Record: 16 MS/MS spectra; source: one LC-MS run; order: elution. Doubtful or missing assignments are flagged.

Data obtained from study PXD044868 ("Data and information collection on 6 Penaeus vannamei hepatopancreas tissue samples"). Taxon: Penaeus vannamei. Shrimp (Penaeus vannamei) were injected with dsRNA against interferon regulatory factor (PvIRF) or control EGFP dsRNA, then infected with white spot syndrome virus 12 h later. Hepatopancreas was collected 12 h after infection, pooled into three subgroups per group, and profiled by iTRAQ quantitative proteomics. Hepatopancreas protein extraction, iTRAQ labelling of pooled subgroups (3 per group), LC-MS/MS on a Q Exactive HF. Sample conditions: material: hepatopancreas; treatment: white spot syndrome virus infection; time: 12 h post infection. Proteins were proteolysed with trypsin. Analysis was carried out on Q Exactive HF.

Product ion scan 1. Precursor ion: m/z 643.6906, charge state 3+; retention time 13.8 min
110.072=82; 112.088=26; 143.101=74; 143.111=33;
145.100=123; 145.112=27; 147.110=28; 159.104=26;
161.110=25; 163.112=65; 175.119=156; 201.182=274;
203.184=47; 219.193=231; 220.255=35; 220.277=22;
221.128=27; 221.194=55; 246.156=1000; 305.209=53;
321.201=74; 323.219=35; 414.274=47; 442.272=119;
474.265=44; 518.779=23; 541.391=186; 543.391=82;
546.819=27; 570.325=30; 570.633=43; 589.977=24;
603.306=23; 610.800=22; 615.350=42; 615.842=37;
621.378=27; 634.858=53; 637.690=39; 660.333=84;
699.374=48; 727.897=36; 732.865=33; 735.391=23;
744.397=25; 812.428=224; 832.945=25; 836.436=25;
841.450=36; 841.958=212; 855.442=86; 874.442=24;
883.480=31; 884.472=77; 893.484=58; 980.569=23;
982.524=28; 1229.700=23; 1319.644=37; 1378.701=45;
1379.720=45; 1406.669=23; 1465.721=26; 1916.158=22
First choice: [iTRAQ8plex]-HQEHK[iTRAQ8plex]GEIDAR at M+1
Chance of being right: 99%
Calculated monoisotopic mass: 1927.0485 Da; Bonds covered: 9 of 10; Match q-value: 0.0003
Annotated peaks: 110.072 [Imm-H] | 112.088 [Imm-R-NH3] | 175.119 [y1+] | 246.156 [y2+] | 414.274 [a1+] | 442.272 [b1+] | 474.265 [y4+] | 546.819 [y7++] | 570.325 [b2+] | 603.306 [y5+] | 615.350 [y8++] | 637.690 [p-NH3+++] | 660.333 [y6+] | 699.374 [b3+] | 727.897 [b7++] | 735.391 [y10-NH3++] | 832.945 [b9-H2O++] | 836.436 [b4+] | 841.958 [b9++] | 1229.700 [y8+]

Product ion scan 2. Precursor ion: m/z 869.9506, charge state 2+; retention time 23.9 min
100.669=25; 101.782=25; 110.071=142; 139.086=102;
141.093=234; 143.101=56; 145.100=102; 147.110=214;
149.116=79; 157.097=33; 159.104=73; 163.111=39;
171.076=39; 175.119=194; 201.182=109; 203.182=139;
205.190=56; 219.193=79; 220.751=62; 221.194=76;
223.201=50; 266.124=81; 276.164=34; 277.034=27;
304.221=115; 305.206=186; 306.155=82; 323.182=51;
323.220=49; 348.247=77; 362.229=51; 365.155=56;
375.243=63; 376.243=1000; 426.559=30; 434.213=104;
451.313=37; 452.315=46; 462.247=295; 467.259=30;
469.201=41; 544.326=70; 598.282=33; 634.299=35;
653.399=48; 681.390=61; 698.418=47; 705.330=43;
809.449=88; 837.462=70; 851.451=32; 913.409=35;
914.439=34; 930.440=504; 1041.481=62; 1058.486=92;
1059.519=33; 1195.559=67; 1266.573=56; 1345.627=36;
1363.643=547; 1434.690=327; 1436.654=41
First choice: [iTRAQ8plex]-APAHQPGAAGDWTR
Chance of being right: 99%
Calculated monoisotopic mass: 1737.8854 Da; Bonds covered: 10 of 13; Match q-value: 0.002
Annotated peaks: 110.071 [Imm-H] | 175.119 [y1+] | 266.124 [internal-HQ] | 276.164 [y2+] | 306.155 [internal-PAH] | 376.243 [b1+] | 434.213 [internal-PAHQ] | 462.247 [y3+] | 469.201 [internal-PGAAGD] | 598.282 [y11++] | 634.299 [y5+] | 653.399 [a4+] | 681.390 [b4+] | 705.330 [y6+] | 809.449 [b5+] | 913.409 [y9-NH3+] | 930.440 [y9+] | 1041.481 [y10-NH3+] | 1058.486 [y10+] | 1195.559 [y11+] | 1266.573 [y12+] | 1345.627 [y13-H2O+] | 1363.643 [y13+]

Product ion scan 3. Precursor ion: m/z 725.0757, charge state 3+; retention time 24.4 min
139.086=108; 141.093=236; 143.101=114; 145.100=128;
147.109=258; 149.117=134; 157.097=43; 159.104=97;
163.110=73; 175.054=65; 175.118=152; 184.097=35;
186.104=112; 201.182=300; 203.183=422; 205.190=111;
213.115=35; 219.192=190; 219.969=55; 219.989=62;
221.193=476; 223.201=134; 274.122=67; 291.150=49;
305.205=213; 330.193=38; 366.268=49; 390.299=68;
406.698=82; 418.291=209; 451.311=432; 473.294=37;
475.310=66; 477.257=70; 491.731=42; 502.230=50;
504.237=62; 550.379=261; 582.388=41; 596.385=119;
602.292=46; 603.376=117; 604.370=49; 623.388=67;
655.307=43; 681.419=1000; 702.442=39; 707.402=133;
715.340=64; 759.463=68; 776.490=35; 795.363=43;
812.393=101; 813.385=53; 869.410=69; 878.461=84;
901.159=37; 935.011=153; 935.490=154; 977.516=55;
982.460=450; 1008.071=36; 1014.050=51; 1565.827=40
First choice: [iTRAQ8plex]-IGQVGK[iTRAQ8plex]P[Oxidation]GPP[Oxidation]GPSGER
Chance of being right: 75%
Annotated peaks: 175.118 [y1+] | 390.299 [a1+] | 406.698 [y8++] | 418.291 [b1+] | 475.310 [b2+] | 491.731 [y10++] | 596.385 [b6++] | 602.292 [y6+] | 603.376 [b3+] | 681.419 [b8++] | 702.442 [b4+] | 715.340 [y7+] | 759.463 [b5+] | 795.363 [y8-NH3+] | 812.393 [y8+] | 869.410 [y9+] | 878.461 [y15++] | 982.460 [y10+]

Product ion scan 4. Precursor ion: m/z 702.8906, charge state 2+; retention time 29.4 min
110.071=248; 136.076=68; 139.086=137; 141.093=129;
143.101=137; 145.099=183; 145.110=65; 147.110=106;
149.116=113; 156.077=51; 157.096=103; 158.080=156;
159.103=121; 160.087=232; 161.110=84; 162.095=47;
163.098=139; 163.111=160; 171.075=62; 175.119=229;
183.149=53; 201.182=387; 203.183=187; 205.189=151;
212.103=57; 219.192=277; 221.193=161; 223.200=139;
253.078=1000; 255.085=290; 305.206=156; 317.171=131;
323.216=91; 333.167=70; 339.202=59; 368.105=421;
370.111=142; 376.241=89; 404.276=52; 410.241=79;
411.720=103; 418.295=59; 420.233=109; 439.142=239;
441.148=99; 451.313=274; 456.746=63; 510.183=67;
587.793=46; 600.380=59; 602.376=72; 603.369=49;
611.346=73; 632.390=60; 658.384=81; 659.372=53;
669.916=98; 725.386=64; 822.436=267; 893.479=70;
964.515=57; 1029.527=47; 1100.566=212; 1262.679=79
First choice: [iTRAQ8plex]-ANAADEAVAIR
Chance of being right: 45%
Annotated peaks: 175.119 [y1+] | 658.384 [y6+] | 1029.527 [y10+] | 1100.566 [b9-NH3+]

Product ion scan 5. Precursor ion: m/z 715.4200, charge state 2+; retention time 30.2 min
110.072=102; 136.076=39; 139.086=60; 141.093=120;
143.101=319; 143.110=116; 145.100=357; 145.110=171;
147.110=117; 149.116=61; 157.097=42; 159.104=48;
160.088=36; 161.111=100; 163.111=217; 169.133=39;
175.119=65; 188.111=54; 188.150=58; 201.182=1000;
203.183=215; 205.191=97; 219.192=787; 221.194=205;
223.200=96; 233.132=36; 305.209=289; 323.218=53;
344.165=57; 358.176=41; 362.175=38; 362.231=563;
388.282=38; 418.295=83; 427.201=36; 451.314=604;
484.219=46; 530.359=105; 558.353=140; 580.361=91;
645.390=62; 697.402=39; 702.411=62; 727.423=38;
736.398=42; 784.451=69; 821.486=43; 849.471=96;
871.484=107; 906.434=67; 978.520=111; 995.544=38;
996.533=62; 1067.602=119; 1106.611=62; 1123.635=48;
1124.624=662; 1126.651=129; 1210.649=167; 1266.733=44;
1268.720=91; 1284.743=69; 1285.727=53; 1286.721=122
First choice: [iTRAQ8plex]-GPVSGFEK[iTRAQ8plex] at M+1
Chance of being right: 99%
Calculated monoisotopic mass: 1427.8234 Da; Bonds covered: 6 of 7; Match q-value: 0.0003
Annotated peaks: 362.231 [b1+] | 451.314 [y1+] | 530.359 [a3+] | 558.353 [b3+] | 580.361 [y2+] | 645.390 [b4+] | 702.411 [b5+] | 727.423 [y3+] | 784.451 [y4+] | 821.486 [a6+] | 849.471 [b6+] | 871.484 [y5+] | 978.520 [b7+] | 1067.602 [y7+]

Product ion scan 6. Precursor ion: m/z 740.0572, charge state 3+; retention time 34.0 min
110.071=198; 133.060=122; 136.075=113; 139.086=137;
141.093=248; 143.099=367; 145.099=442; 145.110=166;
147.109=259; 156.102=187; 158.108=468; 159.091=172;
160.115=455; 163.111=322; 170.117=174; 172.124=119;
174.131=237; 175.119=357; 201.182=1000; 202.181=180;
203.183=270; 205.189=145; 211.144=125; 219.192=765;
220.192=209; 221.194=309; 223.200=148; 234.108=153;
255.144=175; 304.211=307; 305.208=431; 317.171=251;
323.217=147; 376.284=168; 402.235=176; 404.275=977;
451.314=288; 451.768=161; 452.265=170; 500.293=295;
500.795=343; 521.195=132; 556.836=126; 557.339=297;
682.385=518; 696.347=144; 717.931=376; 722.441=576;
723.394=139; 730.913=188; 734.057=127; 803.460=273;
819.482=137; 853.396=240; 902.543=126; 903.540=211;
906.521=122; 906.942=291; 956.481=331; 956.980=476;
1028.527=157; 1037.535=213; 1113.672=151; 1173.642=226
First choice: [iTRAQ8plex]-VSC[Carbamidomethyl]SN[Deamidated]GLTWSPDRK[iTRAQ8plex] at M+2
Chance of being right: 35%
Annotated peaks: 159.091 [Imm-W] | 304.211 [y2++] | 305.208 [intact tag] | 376.284 [a1+] | 404.275 [b1+] | 451.314 [y1+] | 682.385 [y9++] | 722.441 [y3+] | 819.482 [y4+] | 853.396 [b5+] | 906.521 [y5+] | 906.942 [y13++]

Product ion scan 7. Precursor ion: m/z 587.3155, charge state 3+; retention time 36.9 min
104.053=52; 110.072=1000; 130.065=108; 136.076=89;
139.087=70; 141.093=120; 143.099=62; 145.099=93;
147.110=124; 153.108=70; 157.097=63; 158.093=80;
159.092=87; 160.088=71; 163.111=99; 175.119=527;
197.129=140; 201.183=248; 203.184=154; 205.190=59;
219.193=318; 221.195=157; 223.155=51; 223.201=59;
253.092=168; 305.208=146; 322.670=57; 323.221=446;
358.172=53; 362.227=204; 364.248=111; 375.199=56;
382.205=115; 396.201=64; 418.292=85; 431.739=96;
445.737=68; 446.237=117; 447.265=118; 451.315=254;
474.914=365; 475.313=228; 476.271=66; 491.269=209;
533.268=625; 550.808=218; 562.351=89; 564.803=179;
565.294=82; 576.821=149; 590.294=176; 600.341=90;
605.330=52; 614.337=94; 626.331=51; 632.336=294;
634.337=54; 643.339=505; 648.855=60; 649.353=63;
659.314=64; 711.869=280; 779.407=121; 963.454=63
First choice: [iTRAQ8plex]-Q[Ammonia-loss]LIHDSFVSAAER
Chance of being right: 65%
Annotated peaks: 110.072 [Imm-H] | 158.093 [y1-NH3+] | 175.119 [y1+] | 358.172 [y3-NH3+] | 375.199 [y3+] | 446.237 [y4+] | 491.269 [b6++] | 533.268 [y5+] | 564.803 [b7++] | 605.330 [b8-H2O++] | 614.337 [b8++] | 632.336 [y6+] | 648.855 [b9-H2O++] | 649.353 [b9-H2O++ M+1] | 779.407 [y7+] | 963.454 [y9-H2O+]

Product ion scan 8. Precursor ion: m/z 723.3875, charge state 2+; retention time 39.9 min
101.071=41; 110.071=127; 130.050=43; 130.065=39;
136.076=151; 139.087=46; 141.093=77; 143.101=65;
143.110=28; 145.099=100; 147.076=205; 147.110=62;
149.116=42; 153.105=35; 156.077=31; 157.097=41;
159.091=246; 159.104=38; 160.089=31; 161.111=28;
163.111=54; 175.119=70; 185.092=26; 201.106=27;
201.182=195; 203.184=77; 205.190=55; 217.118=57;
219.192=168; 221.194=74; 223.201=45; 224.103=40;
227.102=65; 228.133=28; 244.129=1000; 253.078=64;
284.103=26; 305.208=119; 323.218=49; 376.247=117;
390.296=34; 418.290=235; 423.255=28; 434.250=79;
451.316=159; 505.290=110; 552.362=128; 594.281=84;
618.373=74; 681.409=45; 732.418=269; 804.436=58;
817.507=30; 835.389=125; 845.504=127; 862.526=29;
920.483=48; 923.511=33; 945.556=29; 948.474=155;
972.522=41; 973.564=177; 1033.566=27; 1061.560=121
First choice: [iTRAQ8plex]-AELNIQPMPQ at M+1
Chance of being right: 99%
Calculated monoisotopic mass: 1443.7699 Da; Bonds covered: 8 of 9; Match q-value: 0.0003
Annotated peaks: 101.071 [Imm-Q] | 130.050 [y1-NH3+] | 147.076 [y1+] | 227.102 [y2-NH3+] | 244.129 [y2+] | 376.247 [b1+] | 505.290 [b2+] | 618.373 [b3+] | 732.418 [b4+] | 817.507 [a5+] | 845.504 [b5+] | 973.564 [b6+]

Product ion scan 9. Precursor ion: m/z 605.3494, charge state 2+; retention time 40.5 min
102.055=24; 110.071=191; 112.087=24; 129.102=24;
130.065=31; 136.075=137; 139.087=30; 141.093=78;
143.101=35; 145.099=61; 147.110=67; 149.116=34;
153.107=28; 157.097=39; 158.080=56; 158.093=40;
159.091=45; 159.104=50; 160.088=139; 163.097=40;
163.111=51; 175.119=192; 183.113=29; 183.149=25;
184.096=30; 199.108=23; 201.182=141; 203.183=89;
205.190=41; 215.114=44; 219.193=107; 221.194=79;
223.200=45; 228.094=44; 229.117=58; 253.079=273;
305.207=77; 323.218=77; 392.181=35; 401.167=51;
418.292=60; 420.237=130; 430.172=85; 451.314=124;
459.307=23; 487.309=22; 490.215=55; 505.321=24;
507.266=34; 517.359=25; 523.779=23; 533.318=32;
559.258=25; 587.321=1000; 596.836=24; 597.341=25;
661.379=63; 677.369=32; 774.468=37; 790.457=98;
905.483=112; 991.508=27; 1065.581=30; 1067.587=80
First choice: [iTRAQ8plex]-DLQLFNR
Chance of being right: 65%
Annotated peaks: 112.087 [Imm-R-NH3] | 158.093 [y1-NH3+] | 175.119 [y1+] | 420.237 [b1+] | 505.321 [a2+] | 533.318 [b2+] | 596.836 [p-NH3++] | 597.341 [p-NH3++ M+1] | 661.379 [b3+] | 677.369 [y5+] | 774.468 [b4+] | 790.457 [y6+]

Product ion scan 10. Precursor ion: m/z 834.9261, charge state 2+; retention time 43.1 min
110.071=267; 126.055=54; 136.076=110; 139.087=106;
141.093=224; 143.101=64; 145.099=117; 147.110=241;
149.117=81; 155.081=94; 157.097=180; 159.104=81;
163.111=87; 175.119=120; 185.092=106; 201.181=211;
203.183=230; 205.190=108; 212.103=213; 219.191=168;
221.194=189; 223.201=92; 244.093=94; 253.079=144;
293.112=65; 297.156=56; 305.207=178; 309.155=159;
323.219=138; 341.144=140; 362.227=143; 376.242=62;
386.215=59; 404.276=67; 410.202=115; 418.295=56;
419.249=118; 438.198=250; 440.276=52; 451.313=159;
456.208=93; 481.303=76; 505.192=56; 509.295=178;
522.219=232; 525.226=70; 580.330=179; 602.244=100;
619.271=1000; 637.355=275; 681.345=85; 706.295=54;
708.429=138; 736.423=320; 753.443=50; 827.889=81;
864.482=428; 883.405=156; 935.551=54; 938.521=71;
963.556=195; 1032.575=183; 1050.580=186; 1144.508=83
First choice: [iTRAQ8plex]-GFAGVQVSPPNEY
Chance of being right: 99%
Calculated monoisotopic mass: 1667.8462 Da; Bonds covered: 9 of 12; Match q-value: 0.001
Annotated peaks: 136.076 [Imm-Y] | 293.112 [y2-H2O+] | 309.155 [internal-PPN] | 341.144 [internal-PNE] | 362.227 [b1+] | 438.198 [internal-PPNE] | 481.303 [a2+] | 505.192 [y4-NH3+] | 509.295 [b2+] | 522.219 [y4+] | 580.330 [b3+] | 602.244 [y5-NH3+] | 619.271 [y5+] | 637.355 [b4+] | 706.295 [y6+] | 708.429 [a5+] | 736.423 [b5+] | 864.482 [b6+] | 935.551 [a7+] | 963.556 [b7+] | 1032.575 [b8-H2O+] | 1050.580 [b8+]

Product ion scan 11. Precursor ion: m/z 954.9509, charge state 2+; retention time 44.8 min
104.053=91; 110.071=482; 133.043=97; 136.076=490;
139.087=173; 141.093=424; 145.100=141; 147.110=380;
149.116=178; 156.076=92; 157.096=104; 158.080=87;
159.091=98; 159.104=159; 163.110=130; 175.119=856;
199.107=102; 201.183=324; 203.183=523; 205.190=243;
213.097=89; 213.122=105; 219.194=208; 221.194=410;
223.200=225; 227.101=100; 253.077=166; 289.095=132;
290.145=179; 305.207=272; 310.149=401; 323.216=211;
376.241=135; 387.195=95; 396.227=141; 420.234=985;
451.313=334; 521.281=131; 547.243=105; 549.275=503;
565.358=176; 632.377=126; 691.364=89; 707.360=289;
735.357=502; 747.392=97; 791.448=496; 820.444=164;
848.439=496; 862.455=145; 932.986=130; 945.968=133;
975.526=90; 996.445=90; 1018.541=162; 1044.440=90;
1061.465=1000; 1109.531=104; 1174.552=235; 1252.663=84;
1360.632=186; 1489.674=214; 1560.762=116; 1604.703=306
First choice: [iTRAQ8plex]-DEWLP[Oxidation]SWQAGEDR
Chance of being right: 45%
Alternatives: [iTRAQ8plex]-DEWLPSW[Oxidation]QAGEDR (prob. 25%)
Too few site-determining ions to place the modification firmly.
Annotated peaks for the leading candidate: 159.091 [Imm-W] | 175.119 [y1+] | 290.145 [y2+] | 420.234 [b1+] | 521.281 [a2+] | 547.243 [y5+] | 549.275 [b2+] | 707.360 [a3+] | 735.357 [b3+] | 820.444 [a4+] | 848.439 [b4+] | 945.968 [p-H2O++] | 1044.440 [y9-NH3+] | 1061.465 [y9+] | 1174.552 [y10+] | 1360.632 [y11+] | 1489.674 [y12+]

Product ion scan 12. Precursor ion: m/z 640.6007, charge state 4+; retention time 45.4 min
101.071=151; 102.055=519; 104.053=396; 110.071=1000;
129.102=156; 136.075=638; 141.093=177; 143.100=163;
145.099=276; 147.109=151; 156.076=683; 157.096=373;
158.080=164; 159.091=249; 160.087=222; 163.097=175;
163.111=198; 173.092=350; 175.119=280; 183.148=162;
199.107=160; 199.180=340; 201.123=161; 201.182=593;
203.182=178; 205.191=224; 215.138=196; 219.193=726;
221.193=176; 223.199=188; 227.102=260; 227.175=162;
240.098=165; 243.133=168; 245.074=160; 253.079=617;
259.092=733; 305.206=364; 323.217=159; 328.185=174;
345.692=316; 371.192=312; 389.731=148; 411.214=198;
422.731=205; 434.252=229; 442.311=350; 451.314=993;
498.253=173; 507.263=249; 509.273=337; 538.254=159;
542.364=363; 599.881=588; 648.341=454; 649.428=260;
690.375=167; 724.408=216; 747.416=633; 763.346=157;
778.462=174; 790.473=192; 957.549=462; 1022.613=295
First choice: LLEDEYLEEQVDSIK[iTRAQ8plex]K[iTRAQ8plex]
Chance of being right: 85%
Calculated monoisotopic mass: 2558.3941 Da; Bonds covered: 6 of 15; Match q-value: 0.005
Annotated peaks: 101.071 [Imm-Q] | 102.055 [Imm-E] | 136.075 [Imm-Y] | 199.180 [a2+] | 227.175 [b2+] | 442.311 [y2++] | 451.314 [y1+] | 542.364 [y4++] | 599.881 [y5++] | 763.346 [b6+]

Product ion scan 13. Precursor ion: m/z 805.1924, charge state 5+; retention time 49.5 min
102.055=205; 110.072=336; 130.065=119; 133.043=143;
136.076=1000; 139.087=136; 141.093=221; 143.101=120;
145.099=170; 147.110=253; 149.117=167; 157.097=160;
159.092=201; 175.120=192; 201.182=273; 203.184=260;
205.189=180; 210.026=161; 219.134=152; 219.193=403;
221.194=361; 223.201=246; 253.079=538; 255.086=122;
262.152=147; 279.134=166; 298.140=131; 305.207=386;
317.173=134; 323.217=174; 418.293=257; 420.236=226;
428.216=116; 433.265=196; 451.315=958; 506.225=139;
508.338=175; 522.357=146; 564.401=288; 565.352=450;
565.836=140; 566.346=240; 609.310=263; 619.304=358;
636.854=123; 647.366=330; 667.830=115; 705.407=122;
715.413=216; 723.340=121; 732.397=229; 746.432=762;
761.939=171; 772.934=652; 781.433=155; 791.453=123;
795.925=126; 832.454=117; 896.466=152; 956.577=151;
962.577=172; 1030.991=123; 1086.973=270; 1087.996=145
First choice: [iTRAQ8plex]-QVDVPIM[Oxidation]TNDDC[Carbamidomethyl]DAVYGIVGN[Deamidated]GVVC[Carbamidomethyl]IDSEGGK[iTRAQ8plex]
Chance of being right: 50%
Alternatives: [iTRAQ8plex]-QVDVPIM[Oxidation]TNDDC[Carbamidomethyl]DAVYGIVGNGVVC[Carbamidomethyl]IDSEGGK[iTRAQ8plex] at M+1 (prob. 25%); [iTRAQ8plex]-QVDVPIM[Oxidation]TN[Deamidated]DDC[Carbamidomethyl]DAVYGIVGNGVVC[Carbamidomethyl]IDSEGGK[iTRAQ8plex] (prob. 10%)
The 1 Da shift has two readings: isotope or deamidation.
Annotated peaks for the leading candidate: 102.055 [Imm-E] | 133.043 [Imm-C(cam)] | 136.076 [Imm-Y] | 433.265 [b1+] | 451.315 [y1+] | 508.338 [y2+] | 565.352 [y3+] | 647.366 [b3+] | 746.432 [b4+] | 781.433 [y5+] | 896.466 [y6+] | 956.577 [b6+]

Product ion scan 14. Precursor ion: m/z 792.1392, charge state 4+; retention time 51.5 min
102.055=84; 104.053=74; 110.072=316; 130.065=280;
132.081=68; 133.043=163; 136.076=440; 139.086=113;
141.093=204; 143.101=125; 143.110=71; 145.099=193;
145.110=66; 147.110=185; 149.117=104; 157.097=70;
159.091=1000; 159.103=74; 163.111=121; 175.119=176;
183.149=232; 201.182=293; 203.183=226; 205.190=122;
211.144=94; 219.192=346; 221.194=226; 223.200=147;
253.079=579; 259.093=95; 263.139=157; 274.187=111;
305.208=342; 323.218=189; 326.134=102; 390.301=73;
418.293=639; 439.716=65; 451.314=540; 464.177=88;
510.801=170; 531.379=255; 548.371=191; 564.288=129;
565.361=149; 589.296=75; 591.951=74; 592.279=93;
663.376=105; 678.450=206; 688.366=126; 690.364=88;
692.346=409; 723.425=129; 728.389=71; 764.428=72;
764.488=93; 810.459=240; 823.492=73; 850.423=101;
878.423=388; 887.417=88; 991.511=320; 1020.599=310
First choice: [iTRAQ8plex]-SGDQWLWGGN[Deamidated]SSYC[Carbamidomethyl]LEPISGTNK[iTRAQ8plex]
Chance of being right: 70%
Alternatives: [iTRAQ8plex]-SGDQWLWGGNSSYC[Carbamidomethyl]LEPISGTNK[iTRAQ8plex] at M+1 (prob. 20%)
The 1 Da shift has two readings: isotope or deamidation.
Annotated peaks for the leading candidate: 102.055 [Imm-E] | 133.043 [Imm-C(cam)] | 136.076 [Imm-Y] | 159.091 [Imm-W] | 451.314 [y1+] | 510.801 [y7++] | 564.288 [b3+] | 565.361 [y2+] | 692.346 [b4+] | 723.425 [y4+] | 810.459 [y5+] | 878.423 [b5+] | 991.511 [b6+] | 1020.599 [y7+]

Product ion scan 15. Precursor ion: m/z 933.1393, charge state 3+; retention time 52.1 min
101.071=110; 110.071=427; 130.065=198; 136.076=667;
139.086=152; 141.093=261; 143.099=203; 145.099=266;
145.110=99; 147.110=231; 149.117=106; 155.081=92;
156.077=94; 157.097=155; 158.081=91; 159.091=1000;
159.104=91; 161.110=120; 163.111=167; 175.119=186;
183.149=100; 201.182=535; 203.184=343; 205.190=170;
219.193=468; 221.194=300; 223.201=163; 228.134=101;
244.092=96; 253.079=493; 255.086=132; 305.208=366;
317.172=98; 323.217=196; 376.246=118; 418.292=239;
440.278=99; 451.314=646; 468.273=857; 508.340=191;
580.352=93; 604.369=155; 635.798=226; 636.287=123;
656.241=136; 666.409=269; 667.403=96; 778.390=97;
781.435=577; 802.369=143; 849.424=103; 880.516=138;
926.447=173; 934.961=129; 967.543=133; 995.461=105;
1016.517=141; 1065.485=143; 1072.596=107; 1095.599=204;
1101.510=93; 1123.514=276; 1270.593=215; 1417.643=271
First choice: [iTRAQ8plex]-YPADEN[Deamidated]QFFWVGASVN[Deamidated]GTGK[iTRAQ8plex]
Chance of being right: 95%
Calculated monoisotopic mass: 2796.3856 Da; Bonds covered: 12 of 19; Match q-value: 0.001
Annotated peaks: 101.071 [Imm-Q] | 136.076 [Imm-Y] | 159.091 [Imm-W] | 228.134 [internal-VGA] | 440.278 [a1+] | 451.314 [y1+] | 468.273 [b1+] | 508.340 [y2+] | 666.409 [y4+] | 781.435 [y5+] | 880.516 [y6+] | 967.543 [y7+] | 995.461 [b6+] | 1095.599 [y9+] | 1123.514 [b7+] | 1270.593 [b8+] | 1417.643 [b9+]

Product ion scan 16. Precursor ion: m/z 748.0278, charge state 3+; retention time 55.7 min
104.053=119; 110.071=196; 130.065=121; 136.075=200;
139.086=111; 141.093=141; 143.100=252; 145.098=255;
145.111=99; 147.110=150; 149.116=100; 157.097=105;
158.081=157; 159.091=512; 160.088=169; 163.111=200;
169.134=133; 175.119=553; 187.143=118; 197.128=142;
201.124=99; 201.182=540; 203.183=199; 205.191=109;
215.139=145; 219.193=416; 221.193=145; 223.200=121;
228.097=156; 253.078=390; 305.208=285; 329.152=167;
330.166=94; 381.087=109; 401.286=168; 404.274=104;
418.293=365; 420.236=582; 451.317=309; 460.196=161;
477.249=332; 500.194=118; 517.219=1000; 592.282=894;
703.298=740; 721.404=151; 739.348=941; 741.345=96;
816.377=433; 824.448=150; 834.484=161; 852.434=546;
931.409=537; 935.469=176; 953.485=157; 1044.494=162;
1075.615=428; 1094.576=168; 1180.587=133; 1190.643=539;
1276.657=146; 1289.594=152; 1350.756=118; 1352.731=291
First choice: [iTRAQ8plex]-GDDFLTSGTLDLWGMN[Ammonia-loss]GR
Chance of being right: 70%
Annotated peaks: 104.053 [Imm-M] | 159.091 [Imm-W] | 175.119 [y1+] | 187.143 [internal-LT-CO] | 197.128 [internal-LT-H2O] | 215.139 [internal-LT] | 329.152 [y3+] | 330.166 [internal-TLD] | 460.196 [y4+] | 500.194 [y5-NH3+] | 517.219 [y5+] | 592.282 [b3+] | 703.298 [y6+] | 739.348 [b4+] | 816.377 [y7+] | 824.448 [a5+] | 852.434 [b5+] | 931.409 [y8+] | 935.469 [b6-H2O+] | 953.485 [b6+] | 1044.494 [y9+] | 1180.587 [b9-H2O+] | 1289.594 [y12+]